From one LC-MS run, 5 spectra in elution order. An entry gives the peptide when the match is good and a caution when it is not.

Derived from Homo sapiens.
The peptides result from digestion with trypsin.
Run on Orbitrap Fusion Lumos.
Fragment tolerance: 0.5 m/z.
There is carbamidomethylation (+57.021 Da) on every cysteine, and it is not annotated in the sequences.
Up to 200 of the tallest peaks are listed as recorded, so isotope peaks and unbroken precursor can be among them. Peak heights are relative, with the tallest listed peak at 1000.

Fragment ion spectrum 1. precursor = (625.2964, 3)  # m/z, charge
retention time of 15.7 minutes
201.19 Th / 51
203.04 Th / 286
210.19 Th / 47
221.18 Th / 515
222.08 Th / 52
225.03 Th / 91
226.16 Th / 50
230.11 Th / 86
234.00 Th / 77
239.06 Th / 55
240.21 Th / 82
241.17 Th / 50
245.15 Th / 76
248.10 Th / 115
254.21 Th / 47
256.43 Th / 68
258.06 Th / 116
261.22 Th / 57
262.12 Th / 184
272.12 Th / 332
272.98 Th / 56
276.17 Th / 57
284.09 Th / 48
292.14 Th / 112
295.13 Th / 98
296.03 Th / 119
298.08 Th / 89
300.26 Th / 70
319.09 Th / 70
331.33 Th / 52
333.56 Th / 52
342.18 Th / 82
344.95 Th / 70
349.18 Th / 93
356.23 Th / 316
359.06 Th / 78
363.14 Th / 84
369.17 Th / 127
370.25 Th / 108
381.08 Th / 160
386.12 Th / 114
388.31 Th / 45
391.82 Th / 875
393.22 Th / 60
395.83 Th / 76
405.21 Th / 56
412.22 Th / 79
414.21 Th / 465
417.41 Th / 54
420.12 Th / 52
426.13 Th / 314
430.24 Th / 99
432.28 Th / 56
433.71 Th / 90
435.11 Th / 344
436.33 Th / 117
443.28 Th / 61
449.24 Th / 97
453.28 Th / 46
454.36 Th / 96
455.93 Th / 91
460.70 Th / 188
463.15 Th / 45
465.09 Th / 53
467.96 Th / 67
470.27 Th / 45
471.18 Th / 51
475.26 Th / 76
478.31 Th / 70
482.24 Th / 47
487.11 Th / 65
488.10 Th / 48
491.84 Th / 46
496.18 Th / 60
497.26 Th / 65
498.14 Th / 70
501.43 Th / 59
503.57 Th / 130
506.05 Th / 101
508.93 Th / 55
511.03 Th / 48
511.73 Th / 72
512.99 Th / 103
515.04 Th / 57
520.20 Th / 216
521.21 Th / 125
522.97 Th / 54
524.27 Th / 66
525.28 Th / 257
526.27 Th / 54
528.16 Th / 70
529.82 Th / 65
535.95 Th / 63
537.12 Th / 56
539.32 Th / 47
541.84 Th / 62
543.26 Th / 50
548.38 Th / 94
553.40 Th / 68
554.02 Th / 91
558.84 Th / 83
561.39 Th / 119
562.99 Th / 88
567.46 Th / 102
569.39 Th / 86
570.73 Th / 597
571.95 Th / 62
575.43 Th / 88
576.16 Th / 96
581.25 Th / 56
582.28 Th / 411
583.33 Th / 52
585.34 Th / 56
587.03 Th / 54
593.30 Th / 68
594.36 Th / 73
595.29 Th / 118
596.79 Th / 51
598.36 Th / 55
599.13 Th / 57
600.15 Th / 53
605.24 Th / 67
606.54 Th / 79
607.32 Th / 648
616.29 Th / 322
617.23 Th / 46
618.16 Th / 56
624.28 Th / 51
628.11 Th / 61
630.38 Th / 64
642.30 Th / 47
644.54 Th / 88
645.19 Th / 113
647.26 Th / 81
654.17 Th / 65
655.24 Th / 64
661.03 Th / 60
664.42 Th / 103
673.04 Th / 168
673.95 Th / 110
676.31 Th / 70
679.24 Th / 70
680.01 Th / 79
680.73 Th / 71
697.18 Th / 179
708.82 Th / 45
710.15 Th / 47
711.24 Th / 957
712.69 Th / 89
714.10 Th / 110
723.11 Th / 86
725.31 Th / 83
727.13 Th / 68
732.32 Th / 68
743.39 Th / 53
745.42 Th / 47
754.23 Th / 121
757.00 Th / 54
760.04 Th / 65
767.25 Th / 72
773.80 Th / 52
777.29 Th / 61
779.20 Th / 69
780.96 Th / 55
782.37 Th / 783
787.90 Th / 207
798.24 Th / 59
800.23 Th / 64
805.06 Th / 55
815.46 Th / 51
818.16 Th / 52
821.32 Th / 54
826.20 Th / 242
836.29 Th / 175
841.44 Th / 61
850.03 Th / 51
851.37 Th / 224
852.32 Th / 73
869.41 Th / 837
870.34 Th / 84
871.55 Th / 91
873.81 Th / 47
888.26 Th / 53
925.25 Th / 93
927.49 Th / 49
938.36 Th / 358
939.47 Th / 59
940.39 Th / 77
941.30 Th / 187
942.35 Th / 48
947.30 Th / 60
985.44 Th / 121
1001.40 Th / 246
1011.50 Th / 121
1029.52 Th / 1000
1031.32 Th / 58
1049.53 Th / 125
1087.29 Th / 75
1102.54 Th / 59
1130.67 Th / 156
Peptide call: SHNSPHGCQSAHEKGLK (high)
Peak annotations: 711.24 [y6]; 356.23 [y6(2+)]; 782.37 [y7]; 391.82 [y7(2+)]; 869.41 [y8]; 435.11 [y8(2+)]; 225.03 [b2]; 426.13 [b4]; 262.12 [b5(2+)]; 582.28 [b11(2+)]; 870.34 [y8+i]

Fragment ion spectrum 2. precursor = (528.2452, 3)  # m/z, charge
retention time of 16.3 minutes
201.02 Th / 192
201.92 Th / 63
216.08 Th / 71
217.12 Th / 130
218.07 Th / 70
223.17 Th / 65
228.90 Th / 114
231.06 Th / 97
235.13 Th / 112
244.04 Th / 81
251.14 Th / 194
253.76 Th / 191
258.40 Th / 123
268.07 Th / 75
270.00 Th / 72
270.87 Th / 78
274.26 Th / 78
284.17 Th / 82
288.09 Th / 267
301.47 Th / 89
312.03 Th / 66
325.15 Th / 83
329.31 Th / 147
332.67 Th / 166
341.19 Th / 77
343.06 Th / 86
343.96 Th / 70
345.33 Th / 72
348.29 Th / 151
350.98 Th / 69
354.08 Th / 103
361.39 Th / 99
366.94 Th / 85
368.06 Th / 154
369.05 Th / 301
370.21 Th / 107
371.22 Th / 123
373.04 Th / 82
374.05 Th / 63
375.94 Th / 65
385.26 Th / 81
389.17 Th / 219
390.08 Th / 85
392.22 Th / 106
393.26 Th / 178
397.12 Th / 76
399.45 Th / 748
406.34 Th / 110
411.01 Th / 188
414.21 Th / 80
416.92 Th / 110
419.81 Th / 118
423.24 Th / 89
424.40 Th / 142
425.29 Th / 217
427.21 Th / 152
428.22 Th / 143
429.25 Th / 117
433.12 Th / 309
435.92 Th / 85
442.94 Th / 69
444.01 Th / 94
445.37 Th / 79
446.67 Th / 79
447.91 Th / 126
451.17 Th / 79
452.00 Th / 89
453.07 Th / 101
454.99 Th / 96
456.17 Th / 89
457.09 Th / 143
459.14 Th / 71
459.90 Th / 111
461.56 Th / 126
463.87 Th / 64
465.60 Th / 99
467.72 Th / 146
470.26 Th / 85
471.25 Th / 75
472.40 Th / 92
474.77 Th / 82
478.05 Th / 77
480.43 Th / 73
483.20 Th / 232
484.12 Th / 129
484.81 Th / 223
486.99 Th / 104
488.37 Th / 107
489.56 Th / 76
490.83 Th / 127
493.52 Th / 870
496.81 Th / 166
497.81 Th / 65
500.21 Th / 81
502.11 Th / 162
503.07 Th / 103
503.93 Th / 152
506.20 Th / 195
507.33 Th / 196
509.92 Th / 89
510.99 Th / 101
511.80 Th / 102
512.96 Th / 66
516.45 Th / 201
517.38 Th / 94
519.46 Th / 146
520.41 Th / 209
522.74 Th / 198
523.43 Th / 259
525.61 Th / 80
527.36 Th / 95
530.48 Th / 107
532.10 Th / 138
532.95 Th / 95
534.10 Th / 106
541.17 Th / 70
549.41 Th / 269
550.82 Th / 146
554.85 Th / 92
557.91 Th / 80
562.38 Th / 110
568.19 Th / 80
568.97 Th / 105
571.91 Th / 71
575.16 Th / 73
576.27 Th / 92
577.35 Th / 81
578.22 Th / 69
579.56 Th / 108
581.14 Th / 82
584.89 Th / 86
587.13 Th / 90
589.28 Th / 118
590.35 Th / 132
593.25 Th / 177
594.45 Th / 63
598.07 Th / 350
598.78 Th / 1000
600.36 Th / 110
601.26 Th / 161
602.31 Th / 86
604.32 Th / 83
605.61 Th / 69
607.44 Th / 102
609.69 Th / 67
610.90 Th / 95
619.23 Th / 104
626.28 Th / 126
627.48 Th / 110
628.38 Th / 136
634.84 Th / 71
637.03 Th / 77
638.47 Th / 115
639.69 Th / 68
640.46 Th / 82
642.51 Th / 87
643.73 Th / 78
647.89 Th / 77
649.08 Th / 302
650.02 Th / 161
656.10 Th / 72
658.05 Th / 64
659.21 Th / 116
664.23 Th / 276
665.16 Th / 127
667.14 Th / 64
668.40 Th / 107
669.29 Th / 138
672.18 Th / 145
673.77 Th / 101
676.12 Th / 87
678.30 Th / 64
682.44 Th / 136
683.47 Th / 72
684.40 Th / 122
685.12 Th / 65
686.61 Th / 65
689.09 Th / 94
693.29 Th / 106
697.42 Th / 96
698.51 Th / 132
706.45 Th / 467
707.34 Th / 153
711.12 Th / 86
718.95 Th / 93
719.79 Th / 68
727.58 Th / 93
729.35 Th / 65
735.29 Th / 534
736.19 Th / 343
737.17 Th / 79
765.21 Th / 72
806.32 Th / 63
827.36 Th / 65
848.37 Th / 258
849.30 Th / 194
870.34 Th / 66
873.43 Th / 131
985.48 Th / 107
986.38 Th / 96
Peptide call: GEVFWDDLNCTVK (fairly high)
Peak annotations: 507.33 [y4]; 649.08 [y10(2+)]; 433.12 [b4]; 619.23 [b5]; 718.95 [b12(2+)]; 425.29 [y7(2+) or b7(2+)]

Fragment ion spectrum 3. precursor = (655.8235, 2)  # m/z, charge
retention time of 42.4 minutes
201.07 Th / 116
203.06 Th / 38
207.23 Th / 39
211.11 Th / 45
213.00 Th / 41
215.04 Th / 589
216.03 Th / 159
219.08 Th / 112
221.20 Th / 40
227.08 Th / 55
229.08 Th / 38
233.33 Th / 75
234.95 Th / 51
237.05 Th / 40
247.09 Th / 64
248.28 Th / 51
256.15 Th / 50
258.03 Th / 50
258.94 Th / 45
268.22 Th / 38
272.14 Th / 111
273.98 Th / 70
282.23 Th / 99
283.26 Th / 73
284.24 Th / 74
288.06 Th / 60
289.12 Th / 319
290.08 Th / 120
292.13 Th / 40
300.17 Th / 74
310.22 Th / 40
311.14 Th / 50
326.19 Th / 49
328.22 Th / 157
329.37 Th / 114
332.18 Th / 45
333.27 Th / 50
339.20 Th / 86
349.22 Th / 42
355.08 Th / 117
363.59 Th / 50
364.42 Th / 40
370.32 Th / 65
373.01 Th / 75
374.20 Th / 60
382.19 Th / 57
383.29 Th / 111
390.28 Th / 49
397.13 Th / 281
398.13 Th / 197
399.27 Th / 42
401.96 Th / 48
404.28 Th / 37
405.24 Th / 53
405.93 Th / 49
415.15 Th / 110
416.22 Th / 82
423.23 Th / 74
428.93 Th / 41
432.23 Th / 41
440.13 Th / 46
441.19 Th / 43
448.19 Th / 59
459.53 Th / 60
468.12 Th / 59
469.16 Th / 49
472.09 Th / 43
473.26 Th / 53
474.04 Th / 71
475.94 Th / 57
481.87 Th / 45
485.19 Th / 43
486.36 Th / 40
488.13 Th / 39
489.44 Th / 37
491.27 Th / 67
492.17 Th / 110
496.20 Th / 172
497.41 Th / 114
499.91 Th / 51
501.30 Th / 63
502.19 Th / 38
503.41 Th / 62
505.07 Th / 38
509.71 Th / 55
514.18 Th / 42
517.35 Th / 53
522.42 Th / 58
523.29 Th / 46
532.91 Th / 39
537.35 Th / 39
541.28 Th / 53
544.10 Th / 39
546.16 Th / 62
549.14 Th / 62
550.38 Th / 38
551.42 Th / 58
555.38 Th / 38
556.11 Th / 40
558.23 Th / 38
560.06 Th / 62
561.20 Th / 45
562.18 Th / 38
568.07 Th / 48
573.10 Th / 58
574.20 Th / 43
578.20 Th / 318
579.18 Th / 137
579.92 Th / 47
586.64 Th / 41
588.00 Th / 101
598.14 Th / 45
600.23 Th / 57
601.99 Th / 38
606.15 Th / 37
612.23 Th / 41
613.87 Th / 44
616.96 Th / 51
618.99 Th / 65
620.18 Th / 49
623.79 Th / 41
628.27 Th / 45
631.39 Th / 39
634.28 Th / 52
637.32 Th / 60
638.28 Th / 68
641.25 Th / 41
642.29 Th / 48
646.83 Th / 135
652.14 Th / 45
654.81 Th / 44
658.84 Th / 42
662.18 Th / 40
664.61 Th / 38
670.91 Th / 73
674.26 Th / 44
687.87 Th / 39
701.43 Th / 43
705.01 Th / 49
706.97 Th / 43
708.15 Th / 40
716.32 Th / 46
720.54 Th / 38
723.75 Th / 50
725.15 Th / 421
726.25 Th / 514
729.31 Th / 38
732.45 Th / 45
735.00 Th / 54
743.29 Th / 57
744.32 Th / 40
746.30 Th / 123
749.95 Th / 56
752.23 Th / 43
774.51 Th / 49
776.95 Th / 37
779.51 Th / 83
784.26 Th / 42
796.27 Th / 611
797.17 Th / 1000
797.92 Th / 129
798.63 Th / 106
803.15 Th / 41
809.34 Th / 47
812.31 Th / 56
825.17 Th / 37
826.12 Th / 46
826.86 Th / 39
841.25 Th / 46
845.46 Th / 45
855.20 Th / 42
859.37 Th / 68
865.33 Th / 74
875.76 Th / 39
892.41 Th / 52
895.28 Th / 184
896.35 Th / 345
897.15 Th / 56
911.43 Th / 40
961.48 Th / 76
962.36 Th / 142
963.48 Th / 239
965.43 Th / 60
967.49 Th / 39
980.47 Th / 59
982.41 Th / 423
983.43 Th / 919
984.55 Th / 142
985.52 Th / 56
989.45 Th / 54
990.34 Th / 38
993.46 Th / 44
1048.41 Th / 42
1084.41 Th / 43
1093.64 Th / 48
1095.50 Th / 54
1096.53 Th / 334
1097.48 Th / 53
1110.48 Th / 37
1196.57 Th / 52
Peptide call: DVLSVAFSSDNR with an M+1 precursor (fairly high)
Peak annotations: 289.12 [y2]; 578.20 [y5]; 725.15 [y6]; 796.27 [y7]; 895.28 [y8]; 982.41 [y9]; 492.17 [y9(2+)]; 1095.50 [y10]; 215.04 [b2]; 328.22 [b3]; 415.15 [b4]; 272.14 [y2-NH3]; 397.13 [b4-H2O]; 496.20 [b5-H2O]; 300.17 [a3]; 579.18 [y5+i]

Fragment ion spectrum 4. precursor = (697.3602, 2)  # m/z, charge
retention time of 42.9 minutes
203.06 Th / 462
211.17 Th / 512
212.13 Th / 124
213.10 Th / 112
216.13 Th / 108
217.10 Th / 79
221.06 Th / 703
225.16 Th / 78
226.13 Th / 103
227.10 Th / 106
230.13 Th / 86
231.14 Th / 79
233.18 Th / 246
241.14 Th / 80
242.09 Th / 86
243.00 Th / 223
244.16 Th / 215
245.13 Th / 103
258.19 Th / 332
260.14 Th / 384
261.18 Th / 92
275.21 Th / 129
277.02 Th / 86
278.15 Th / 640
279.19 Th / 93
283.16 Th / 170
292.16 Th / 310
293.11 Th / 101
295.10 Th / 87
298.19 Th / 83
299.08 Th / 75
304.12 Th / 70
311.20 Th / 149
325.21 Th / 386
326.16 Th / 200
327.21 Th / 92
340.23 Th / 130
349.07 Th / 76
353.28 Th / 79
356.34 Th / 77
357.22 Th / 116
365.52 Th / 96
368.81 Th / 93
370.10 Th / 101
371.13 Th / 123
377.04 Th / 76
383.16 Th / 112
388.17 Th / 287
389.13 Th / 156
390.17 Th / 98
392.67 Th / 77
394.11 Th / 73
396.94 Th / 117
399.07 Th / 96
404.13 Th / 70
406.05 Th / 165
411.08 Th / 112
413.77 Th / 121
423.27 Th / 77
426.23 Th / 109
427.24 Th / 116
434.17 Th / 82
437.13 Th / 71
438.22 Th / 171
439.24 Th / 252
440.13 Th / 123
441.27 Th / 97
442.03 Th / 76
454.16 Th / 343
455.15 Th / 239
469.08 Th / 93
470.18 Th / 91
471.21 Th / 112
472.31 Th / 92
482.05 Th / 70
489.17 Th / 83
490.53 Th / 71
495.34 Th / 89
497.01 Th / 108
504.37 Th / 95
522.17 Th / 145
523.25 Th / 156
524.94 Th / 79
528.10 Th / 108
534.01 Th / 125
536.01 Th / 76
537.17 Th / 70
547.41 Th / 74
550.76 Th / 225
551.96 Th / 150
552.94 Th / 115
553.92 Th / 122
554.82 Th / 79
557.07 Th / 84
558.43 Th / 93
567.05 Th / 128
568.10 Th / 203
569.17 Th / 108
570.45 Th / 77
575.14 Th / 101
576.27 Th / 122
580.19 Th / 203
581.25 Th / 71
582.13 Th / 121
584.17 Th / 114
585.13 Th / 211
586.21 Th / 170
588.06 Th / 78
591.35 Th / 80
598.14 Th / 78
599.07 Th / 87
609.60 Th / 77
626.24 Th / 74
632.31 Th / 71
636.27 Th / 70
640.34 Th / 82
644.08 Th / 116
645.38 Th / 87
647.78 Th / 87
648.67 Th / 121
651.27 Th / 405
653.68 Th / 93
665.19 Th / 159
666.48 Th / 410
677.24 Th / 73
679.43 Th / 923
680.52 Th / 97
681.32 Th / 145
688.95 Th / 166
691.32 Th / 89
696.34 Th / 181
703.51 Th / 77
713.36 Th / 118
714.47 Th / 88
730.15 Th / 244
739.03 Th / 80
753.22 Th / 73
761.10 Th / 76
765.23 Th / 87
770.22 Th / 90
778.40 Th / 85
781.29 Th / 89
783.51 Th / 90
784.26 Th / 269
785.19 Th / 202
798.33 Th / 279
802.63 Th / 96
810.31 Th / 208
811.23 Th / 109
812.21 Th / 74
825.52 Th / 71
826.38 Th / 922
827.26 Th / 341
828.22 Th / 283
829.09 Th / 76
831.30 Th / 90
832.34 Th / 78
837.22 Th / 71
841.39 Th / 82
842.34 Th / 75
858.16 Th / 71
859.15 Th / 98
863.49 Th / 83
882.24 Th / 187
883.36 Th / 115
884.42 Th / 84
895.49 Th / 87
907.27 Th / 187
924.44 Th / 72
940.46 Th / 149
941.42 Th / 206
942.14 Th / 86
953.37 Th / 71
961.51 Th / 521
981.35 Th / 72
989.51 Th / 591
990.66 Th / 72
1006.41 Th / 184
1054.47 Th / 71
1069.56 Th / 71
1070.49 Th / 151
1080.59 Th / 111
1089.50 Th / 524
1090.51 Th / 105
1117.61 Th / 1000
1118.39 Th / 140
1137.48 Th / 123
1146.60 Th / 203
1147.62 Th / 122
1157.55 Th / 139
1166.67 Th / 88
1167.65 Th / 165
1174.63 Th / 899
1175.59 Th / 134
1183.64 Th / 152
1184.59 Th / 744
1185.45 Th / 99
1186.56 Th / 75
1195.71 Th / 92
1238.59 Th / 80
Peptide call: LPEGHM[Oxidation]PEVAGLK (fairly high)
Peak annotations: 260.14 [y2]; 388.17 [y4]; 713.36 [y7]; 1054.47 [y10]; 1183.64 [y11]; 211.17 [b2]; 340.23 [b3]; 681.32 [b6]; 778.40 [b7]; 907.27 [b8]; 454.16 [b8(2+)]; 1006.41 [b9]

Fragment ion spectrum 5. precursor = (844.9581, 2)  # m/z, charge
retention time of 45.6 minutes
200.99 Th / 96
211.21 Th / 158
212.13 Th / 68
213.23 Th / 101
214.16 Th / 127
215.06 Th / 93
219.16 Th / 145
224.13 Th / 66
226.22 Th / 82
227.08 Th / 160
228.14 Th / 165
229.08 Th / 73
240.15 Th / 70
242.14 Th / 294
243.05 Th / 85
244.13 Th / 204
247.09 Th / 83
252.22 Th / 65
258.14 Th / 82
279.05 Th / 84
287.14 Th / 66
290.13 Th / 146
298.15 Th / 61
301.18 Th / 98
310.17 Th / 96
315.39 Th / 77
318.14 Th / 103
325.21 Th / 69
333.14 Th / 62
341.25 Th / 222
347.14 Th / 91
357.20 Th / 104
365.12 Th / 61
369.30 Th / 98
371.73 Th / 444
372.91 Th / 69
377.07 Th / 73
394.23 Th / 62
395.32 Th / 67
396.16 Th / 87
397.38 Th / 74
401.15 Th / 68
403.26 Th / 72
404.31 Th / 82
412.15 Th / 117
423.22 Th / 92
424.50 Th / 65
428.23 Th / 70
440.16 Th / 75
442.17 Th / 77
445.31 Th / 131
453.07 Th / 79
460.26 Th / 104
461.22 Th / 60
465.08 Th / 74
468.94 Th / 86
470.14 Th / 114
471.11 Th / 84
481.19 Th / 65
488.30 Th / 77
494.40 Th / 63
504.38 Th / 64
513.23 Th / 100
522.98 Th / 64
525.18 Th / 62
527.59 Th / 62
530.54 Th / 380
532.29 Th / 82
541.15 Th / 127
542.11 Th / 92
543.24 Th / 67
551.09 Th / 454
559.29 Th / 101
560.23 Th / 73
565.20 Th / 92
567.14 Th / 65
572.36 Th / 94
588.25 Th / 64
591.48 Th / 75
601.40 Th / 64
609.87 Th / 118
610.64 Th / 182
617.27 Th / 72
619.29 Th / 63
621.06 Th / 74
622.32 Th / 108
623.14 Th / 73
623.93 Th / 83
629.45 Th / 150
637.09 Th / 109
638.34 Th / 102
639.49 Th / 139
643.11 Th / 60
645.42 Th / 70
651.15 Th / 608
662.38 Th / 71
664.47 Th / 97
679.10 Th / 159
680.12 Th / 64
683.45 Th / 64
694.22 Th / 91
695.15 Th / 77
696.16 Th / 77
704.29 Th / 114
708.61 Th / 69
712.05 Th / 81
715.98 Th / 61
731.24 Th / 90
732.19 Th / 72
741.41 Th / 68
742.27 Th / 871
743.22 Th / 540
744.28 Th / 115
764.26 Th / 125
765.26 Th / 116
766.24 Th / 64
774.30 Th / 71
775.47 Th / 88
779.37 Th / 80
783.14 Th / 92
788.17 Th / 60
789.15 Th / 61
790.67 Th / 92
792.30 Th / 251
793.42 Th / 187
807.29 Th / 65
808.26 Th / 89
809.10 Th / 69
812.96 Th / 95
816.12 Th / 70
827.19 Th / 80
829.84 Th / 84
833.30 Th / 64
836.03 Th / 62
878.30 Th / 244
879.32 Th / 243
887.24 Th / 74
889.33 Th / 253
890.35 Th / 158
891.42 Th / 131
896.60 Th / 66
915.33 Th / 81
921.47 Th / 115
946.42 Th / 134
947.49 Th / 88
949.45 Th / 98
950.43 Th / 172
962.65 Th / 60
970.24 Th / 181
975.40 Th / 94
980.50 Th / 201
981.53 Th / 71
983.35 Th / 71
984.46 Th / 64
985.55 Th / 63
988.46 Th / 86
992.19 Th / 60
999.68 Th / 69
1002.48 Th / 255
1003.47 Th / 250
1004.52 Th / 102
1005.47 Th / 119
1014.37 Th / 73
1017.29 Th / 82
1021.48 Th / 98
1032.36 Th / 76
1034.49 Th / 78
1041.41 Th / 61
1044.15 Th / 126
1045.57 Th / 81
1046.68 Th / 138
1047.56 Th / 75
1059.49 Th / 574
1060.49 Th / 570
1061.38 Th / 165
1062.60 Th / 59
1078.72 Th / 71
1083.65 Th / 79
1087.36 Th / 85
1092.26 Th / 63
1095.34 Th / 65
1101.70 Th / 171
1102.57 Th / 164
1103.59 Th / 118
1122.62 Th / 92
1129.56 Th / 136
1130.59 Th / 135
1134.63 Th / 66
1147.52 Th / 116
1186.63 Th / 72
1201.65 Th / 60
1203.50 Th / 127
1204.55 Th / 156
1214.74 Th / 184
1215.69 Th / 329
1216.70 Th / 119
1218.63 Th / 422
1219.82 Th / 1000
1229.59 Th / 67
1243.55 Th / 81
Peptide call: MEVKAALFGEAAPQVK (low) or IINEPTAAAIAYGLDR with an M+1 precursor (very low)
The fragments do not clearly separate these candidates.
Peak annotations (top candidate): 742.27 [y7]; 946.42 [y9]; 1059.49 [y10]; 530.54 [y10(2+)]; 488.30 [b4]; 559.29 [b5]; 1147.52 [b11]; 1218.63 [b12]; 525.18 [y5-NH3]; 470.14 [b4-H2O]; 541.15 [b5-H2O]; 1129.56 [b11-H2O]; 460.26 [a4]